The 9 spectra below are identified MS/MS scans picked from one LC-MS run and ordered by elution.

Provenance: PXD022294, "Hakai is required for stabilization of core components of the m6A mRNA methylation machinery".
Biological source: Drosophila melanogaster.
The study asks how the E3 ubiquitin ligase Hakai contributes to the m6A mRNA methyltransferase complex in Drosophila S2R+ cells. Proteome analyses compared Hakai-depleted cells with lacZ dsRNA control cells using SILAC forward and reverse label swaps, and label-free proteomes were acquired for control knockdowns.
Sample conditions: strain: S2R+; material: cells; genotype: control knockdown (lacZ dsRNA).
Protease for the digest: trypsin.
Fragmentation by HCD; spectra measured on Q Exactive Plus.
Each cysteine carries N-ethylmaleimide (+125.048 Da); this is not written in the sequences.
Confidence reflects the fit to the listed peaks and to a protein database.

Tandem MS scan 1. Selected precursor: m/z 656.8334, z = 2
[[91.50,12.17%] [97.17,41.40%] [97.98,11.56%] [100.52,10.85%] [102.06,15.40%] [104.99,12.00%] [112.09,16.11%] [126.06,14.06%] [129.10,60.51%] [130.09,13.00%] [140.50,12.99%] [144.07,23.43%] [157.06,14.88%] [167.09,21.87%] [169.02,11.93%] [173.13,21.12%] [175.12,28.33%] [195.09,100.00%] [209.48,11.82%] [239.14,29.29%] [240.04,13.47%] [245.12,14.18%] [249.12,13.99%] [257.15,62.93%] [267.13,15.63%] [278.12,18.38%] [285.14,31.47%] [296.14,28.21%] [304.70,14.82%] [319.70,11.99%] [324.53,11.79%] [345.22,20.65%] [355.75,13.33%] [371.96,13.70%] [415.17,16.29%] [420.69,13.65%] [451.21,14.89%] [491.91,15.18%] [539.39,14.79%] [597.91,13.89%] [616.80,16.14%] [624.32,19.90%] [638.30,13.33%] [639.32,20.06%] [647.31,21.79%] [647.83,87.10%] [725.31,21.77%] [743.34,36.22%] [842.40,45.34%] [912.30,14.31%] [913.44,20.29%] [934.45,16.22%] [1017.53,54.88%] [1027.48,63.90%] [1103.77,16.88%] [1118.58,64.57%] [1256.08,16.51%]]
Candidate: GHTSGVNTVDGIR
Estimated confidence: 90%
Monoisotopic mass: 1311.6531 Da | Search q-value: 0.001 | Order taken from the database: G1-H2, S4-D10, G11-I12
Interpreted peaks: 175.12 (y1); 345.22 (y3); 1017.53 (y10); 1118.58 (y11); 195.09 (b2); 296.14 (b3); 278.12 (b3-H2O); 167.09 (a2); 647.83 (precursor-H2O++); 112.09 (Imm-R-NH3)

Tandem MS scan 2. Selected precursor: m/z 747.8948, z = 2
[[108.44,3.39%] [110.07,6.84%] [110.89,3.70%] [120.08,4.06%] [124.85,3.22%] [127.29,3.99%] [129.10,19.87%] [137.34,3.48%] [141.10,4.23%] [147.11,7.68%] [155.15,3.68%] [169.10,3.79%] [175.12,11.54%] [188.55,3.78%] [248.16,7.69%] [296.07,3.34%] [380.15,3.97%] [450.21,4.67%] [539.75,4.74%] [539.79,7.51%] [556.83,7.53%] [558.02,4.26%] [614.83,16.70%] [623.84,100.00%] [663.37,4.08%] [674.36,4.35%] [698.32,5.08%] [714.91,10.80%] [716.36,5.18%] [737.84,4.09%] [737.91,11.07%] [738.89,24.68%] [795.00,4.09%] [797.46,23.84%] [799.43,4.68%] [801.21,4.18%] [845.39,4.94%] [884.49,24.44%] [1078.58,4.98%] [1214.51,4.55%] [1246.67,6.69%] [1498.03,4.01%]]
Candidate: FTPAGHSPAGAGGVIR
Estimated confidence: 90%
Monoisotopic mass: 1493.7739 Da | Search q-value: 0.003 | Order taken from the database: P3-A4, G5-H6, P8-I15
Interpreted peaks: 175.12 (y1); 797.46 (y9); 884.49 (y10); 1078.58 (y12); 539.79 (y12++); 1246.67 (y14); 623.84 (y14++); 674.36 (y15++); 698.32 (b7); 614.83 (y14-H2O++); 738.89 (precursor-H2O++); 141.10 (internal PA-CO); 169.10 (internal PA); 450.21 (internal PAGHS); 110.07 (Imm-H); 120.08 (Imm-F)

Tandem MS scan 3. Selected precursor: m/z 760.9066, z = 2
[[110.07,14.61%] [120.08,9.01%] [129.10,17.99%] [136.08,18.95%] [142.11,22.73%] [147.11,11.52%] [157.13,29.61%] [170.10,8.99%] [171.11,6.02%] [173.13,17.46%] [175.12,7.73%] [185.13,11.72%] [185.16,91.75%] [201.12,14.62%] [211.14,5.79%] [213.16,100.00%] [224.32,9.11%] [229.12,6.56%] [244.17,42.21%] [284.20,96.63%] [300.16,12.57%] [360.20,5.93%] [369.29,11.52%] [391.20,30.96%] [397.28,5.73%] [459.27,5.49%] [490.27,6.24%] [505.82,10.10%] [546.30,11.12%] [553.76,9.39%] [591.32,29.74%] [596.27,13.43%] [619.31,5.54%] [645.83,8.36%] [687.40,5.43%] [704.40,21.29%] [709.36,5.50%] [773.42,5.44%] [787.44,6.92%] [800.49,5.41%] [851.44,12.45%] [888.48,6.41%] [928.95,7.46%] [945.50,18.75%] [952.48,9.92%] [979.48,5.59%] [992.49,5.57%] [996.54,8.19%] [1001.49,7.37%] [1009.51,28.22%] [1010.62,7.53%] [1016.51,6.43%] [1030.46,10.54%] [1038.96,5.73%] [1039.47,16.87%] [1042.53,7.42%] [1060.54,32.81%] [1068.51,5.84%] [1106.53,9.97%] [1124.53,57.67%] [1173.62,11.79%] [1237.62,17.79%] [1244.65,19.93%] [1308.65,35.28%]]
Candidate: IVAIDGTM[Oxidation]ITVM[Oxidation]PK
Estimated confidence: 99%
Monoisotopic mass: 1519.7990 Da | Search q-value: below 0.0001 | Order taken from the database: I1-V2
Interpreted peaks: 147.11 (y1); 244.17 (y2); 391.20 (y3); 490.27 (y4); 591.32 (y5); 704.40 (y6); 851.44 (y7); 952.48 (y8); 1009.51 (y9); 1124.53 (y10); 1237.62 (y11); 619.31 (y11++); 1308.65 (y12); 213.16 (b2); 284.20 (b3); 397.28 (b4); 129.10 (y1-H2O); 787.44 (y7-CH4SO); 888.48 (y8-CH4SO); 945.50 (y9-CH4SO); 1060.54 (y10-CH4SO); 1106.53 (y10-H2O); 553.76 (y10-H2O++); 1173.62 (y11-CH4SO); 1244.65 (y12-CH4SO); 645.83 (y12-H2O++); 185.16 (a2); 369.29 (a4); 157.13 (internal AI-CO); 171.11 (internal VA); 173.13 (internal TV-CO); 185.13 (internal AI); 201.12 (internal TV); 229.12 (internal ID); 300.16 (internal AID)

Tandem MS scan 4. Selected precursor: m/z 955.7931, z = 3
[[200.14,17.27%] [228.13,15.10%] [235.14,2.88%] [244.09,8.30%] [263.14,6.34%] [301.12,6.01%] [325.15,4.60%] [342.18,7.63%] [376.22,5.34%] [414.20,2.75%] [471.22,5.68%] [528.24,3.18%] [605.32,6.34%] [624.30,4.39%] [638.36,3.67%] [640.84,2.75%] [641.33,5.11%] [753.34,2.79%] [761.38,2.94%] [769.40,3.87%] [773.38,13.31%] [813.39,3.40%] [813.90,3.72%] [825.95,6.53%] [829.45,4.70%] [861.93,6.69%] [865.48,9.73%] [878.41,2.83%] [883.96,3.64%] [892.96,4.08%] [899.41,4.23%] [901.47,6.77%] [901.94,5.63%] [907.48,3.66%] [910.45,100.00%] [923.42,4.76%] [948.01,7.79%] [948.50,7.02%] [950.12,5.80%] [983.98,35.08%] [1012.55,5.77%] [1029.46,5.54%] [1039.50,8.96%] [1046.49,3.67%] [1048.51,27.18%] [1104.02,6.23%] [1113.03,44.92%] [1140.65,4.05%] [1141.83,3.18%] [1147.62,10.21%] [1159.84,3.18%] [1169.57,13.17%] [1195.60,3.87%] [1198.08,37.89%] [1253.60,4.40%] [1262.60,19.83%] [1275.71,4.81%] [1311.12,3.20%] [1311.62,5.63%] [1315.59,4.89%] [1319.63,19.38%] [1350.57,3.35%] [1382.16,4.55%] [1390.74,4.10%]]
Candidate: NLNEGLEEFPPSEEAPQEAQVRPER
Estimated confidence: 99%
Monoisotopic mass: 2864.3577 Da | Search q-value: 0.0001 | Order taken from the database: N1-L2, S12-E14, P16-R25
Interpreted peaks: 605.32 (y10++); 640.84 (y11++); 813.39 (y14++); 861.93 (y15++); 910.45 (y16++); 983.98 (y17++); 1048.51 (y18++); 1113.03 (y19++); 1169.57 (y20++); 1198.08 (y21++); 1262.60 (y22++); 1319.63 (y23++); 228.13 (b2); 342.18 (b3); 471.22 (b4); 528.24 (b5); 641.33 (b6); 899.41 (b8); 1046.49 (b9); 901.94 (y16-NH3++); 1039.50 (y18-H2O++); 1104.02 (y19-H2O++); 1253.60 (y22-H2O++); 1311.12 (y23-NH3++); 325.15 (b3-NH3); 624.30 (b6-NH3); 753.34 (b7-NH3); 1029.46 (b9-NH3); 200.14 (a2); 950.12 (precursor-NH3+++); 244.09 (internal NE); 301.12 (internal NEG); 414.20 (internal LNEG); 813.90 (y14++ isotope); 1311.62 (y23-NH3++ isotope)

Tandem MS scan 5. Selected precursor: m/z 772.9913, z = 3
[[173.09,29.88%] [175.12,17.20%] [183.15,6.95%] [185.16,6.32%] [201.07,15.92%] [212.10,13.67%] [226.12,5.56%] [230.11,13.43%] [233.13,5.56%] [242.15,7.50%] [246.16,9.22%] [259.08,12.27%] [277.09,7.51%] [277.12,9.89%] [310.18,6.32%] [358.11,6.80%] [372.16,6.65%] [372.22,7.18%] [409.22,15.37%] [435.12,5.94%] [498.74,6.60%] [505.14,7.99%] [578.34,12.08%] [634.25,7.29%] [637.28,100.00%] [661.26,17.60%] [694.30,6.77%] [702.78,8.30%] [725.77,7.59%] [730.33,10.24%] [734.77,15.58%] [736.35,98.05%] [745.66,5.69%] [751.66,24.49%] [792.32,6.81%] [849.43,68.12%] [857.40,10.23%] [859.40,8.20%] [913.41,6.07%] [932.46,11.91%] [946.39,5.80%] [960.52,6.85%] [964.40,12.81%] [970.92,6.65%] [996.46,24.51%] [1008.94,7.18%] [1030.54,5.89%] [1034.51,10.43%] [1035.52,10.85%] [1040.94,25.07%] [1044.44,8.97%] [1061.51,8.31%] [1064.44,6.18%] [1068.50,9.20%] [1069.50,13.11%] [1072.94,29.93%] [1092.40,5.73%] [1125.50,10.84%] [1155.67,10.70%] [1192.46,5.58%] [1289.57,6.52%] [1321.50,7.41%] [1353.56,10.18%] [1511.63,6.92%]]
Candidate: TAGM[Oxidation]DDKASACEM[Oxidation]LVCYAR
Estimated confidence: 99%
Monoisotopic mass: 2315.9531 Da | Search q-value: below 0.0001 | Order taken from the database: T1-A2, D6-A8, S9-A10
Interpreted peaks: 175.12 (y1); 246.16 (y2); 409.22 (y3); 637.28 (y4); 736.35 (y5); 849.43 (y6); 996.46 (y7); 498.74 (y7++); 1125.50 (y8); 1353.56 (y9); 1511.63 (y11); 913.41 (y14++); 970.92 (y15++); 1044.44 (y16++); 1072.94 (y17++); 173.09 (b2); 230.11 (b3); 964.40 (b10); 1192.46 (b11); 1321.50 (b12); 661.26 (b12++); 734.77 (b13++); 932.46 (y7-CH4SO); 1061.51 (y8-CH4SO); 1289.57 (y9-CH4SO); 1040.94 (y17-CH4SO++); 212.10 (b3-H2O); 946.39 (b10-H2O); 725.77 (b13-H2O++); 751.66 (precursor-CH4SO+++); 259.08 (internal EM[Oxidation]-H2O); 277.09 (internal EM[Oxidation]); 358.11 (internal CE); 435.12 (internal GM[Oxidation]DD); 505.14 (internal CEM[Oxidation])

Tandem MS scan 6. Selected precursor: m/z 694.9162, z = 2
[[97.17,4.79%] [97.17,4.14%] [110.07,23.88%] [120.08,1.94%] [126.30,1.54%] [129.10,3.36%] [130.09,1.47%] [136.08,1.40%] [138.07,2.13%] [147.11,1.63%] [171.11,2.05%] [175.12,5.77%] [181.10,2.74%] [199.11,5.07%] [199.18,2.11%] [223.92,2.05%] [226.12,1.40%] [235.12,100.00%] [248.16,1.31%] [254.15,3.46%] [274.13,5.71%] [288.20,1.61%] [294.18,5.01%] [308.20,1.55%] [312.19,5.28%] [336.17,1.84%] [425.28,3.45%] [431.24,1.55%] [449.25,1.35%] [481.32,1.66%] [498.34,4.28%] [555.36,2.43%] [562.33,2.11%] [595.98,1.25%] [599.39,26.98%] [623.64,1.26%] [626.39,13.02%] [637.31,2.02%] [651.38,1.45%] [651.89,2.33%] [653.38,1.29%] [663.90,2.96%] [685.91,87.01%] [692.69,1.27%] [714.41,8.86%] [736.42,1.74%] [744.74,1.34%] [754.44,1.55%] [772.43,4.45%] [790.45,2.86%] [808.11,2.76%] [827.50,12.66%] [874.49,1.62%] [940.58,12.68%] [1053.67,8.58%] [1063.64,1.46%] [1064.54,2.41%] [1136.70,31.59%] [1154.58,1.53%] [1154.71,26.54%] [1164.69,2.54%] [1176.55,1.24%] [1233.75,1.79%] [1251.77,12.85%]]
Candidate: HPTIILDTPILR
Estimated confidence: 99%
Monoisotopic mass: 1387.8187 Da | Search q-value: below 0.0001 | Order taken from the database: P9-I10
Interpreted peaks: 175.12 (y1); 288.20 (y2); 498.34 (y4); 599.39 (y5); 714.41 (y6); 827.50 (y7); 940.58 (y8); 1053.67 (y9); 1154.71 (y10); 1251.77 (y11); 626.39 (y11++); 235.12 (b2); 336.17 (b3); 449.25 (b4); 562.33 (b5); 790.45 (b7); 481.32 (y4-NH3); 1136.70 (y10-H2O); 1233.75 (y11-H2O); 431.24 (b4-H2O); 772.43 (b7-H2O); 685.91 (precursor-H2O++); 171.11 (internal PT-CO); 181.10 (internal PT-H2O); 199.11 (internal PT); 294.18 (internal PTI-H2O); 312.19 (internal PTI); 425.28 (internal PTII); 653.38 (internal PTIILD); 110.07 (Imm-H)

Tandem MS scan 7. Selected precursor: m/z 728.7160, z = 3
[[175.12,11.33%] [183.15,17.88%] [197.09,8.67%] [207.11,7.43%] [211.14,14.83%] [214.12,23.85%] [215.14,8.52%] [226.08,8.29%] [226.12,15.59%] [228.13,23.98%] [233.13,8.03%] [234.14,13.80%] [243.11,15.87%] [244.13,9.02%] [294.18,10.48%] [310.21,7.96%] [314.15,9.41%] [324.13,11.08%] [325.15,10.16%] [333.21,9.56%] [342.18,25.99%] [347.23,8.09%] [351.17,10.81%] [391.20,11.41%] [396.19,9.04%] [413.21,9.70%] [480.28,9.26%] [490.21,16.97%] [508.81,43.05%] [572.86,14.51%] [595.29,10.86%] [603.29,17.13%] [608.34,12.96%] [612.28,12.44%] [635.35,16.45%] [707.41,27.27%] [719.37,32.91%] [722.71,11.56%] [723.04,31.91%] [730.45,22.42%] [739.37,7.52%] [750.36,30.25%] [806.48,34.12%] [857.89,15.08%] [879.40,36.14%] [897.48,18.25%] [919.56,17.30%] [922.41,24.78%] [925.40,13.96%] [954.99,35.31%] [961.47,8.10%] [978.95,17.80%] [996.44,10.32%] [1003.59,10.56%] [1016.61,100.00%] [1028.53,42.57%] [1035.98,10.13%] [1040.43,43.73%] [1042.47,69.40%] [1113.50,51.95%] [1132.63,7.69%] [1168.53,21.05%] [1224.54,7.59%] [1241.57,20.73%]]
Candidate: KFDGFSNEDKPLVVQFSVK
Estimated confidence: 99%
Monoisotopic mass: 2183.1263 Da | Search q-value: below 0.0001 | Order taken from the database: G4-F5, S6-E8, S17-K19
Interpreted peaks: 333.21 (y3); 480.28 (y4); 608.34 (y5); 707.41 (y6); 806.48 (y7); 919.56 (y8); 1016.61 (y9); 508.81 (y9++); 572.86 (y10++); 897.48 (y16++); 954.99 (y17++); 1028.53 (y18++); 391.20 (b3); 595.29 (b5); 925.40 (b8); 1040.43 (b9); 1168.53 (b10); 739.37 (b13++); 961.47 (b17-NH3++); 722.71 (precursor-H2O+++); 723.04 (precursor-NH3+++); 183.15 (internal PL-CO); 211.14 (internal PL); 228.13 (internal VQ); 244.13 (internal DK); 310.21 (internal PLV)
Probably co-isolated: VNQAYEFLCSR (2+), giving 175.12 (y1); 214.12 (b2); 342.18 (b3); 413.21 (b4); 490.21 (y3); 603.29 (y4); 750.36 (y5); 879.40 (y6); 1042.47 (y7); 1113.50 (y8); 1241.57 (y9)

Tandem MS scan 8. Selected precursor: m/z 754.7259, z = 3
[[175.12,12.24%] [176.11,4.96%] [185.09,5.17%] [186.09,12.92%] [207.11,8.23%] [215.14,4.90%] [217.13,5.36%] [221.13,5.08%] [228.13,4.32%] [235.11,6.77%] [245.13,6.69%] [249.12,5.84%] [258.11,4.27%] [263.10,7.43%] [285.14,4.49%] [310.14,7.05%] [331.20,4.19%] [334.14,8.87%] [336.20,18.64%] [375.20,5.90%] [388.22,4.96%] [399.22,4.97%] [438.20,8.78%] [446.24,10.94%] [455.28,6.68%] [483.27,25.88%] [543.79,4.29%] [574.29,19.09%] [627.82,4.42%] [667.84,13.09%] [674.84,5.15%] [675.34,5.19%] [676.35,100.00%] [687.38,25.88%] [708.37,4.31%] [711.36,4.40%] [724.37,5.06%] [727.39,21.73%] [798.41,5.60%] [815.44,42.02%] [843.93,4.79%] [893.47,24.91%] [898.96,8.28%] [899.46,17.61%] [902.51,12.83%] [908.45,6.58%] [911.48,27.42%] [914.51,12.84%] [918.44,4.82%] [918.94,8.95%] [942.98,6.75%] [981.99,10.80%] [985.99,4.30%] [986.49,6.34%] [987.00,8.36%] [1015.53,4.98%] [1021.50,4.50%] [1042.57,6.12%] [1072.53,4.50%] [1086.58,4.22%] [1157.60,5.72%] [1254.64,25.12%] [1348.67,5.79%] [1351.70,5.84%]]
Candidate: VVHFPFPSPPDQVQLQAAER
Estimated confidence: 99%
Monoisotopic mass: 2261.1593 Da | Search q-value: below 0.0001 | Order taken from the database: V1-H3, P5-F6, P7-S8, A18-E19
Interpreted peaks: 175.12 (y1); 375.20 (y3); 446.24 (y4); 574.29 (y5); 687.38 (y6); 815.44 (y7); 914.51 (y8); 1042.57 (y9); 1157.60 (y10); 1254.64 (y11); 627.82 (y11++); 1351.70 (y12); 676.35 (y12++); 336.20 (b3); 483.27 (b4); 727.39 (b6); 911.48 (b8); 1348.67 (b12); 674.84 (b12++); 724.37 (b13++); 798.41 (y7-NH3); 399.22 (y7-H2O++); 667.84 (y12-NH3++); 711.36 (y13-NH3++); 893.47 (b8-H2O); 455.28 (a4); 185.09 (internal PS); 217.13 (internal FP-CO); 228.13 (internal QV); 245.13 (internal FP); 285.14 (internal HF); 310.14 (internal PPD); 438.20 (internal PPDQ); 675.34 (b12++ isotope)

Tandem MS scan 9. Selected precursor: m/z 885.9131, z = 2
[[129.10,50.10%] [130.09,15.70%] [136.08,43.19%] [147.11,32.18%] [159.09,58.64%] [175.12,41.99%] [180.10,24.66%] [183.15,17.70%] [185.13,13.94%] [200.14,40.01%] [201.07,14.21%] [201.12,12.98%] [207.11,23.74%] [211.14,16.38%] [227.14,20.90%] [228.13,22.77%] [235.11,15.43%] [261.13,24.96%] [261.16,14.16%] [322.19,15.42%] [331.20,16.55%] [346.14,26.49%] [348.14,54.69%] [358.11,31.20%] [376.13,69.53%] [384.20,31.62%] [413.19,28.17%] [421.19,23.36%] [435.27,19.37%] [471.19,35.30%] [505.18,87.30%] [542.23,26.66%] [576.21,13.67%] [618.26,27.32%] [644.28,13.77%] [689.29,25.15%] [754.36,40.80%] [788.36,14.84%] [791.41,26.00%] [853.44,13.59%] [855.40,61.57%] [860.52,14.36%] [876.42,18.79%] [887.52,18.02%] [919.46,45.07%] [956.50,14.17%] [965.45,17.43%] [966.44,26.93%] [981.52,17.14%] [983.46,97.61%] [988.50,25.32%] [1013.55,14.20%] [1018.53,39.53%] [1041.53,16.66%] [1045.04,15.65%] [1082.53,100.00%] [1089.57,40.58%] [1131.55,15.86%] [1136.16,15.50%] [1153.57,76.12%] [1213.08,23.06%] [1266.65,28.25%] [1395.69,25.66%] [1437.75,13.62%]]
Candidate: FCELAVQTGM[Oxidation]DIFR
Estimated confidence: 99%
Monoisotopic mass: 1769.8117 Da | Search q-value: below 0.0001 | Order taken from the database: F1-C2, G9-D11
Interpreted peaks: 175.12 (y1); 322.19 (y2); 435.27 (y3); 754.36 (y6); 855.40 (y7); 983.46 (y8); 1082.53 (y9); 1153.57 (y10); 1266.65 (y11); 1395.69 (y12); 376.13 (b2); 505.18 (b3); 618.26 (b4); 689.29 (b5); 788.36 (b6); 791.41 (y7-CH4SO); 919.46 (y8-CH4SO); 965.45 (y8-H2O); 966.44 (y8-NH3); 1018.53 (y9-CH4SO); 1089.57 (y10-CH4SO); 348.14 (a2); 185.13 (internal LA); 200.14 (internal VQ-CO); 228.13 (internal VQ); 358.11 (internal CE); 471.19 (internal CEL); 542.23 (internal CELA)